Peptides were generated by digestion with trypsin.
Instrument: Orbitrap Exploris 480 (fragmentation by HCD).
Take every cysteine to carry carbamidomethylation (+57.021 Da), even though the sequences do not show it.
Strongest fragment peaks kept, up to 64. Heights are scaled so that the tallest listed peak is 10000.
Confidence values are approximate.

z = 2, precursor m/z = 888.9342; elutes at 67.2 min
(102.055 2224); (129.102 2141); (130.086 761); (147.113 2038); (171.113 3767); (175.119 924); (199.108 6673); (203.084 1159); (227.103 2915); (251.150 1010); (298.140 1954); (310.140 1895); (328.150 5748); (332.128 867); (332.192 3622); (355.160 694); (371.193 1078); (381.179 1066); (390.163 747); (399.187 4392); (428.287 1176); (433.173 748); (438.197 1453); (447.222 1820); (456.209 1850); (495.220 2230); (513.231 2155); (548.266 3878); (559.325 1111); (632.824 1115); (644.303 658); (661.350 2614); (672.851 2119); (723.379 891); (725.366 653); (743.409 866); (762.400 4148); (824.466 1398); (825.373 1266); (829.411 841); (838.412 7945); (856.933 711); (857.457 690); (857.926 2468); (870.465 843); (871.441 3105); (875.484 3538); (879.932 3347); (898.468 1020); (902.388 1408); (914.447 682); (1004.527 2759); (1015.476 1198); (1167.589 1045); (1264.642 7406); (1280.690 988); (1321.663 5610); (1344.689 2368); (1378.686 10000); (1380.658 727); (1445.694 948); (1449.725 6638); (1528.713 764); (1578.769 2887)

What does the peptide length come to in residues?
It contains 17 residues.

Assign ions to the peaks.
y1 +K 147.113 | y3 +GQ 332.192 | y4 +D 447.222 | y5 +T 548.266 | y6 +L 661.350 | y7 +T 762.400 | y8 +L 875.484 | y9 +E 1004.527 | y10 +Y 1167.589 | y11 +P 1264.642 | y11++ 632.824 | y12 +G 1321.663 | y13 +G 1378.686 | y14 +A 1449.725 | y14++ 725.366 | y15 +E 1578.769 | y16++ +P 838.412 | b2 +TP 199.108 | b3 +E 328.150 | b4 +A 399.187 | b5 +G 456.209 | b6 +G 513.231 | b9 +PYE 902.388 | b10 +L 1015.476 | y1-H2O 129.102 | y1-NH3 130.086 | y16-H2O++ 829.411 | b3-H2O 310.140 | b4-H2O 381.179 | b5-H2O 438.197 | b6-H2O 495.220 | a2 171.113 | a4 371.193 | precursor-H2O++ 879.932 | int(PE) 227.103 | int(PEA) 298.140 | int(PEAG) 355.160 | immonium E 102.055

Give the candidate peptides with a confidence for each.
TPEAGGPYELTLTDGQK - 99%

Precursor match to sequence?
m/z (calc) = 888.9362; error = -2.2 ppm.

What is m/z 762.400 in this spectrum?
What appears at m/z 762.400 is y7, namely the last 7 residues (TLTDGQK), charge 1+.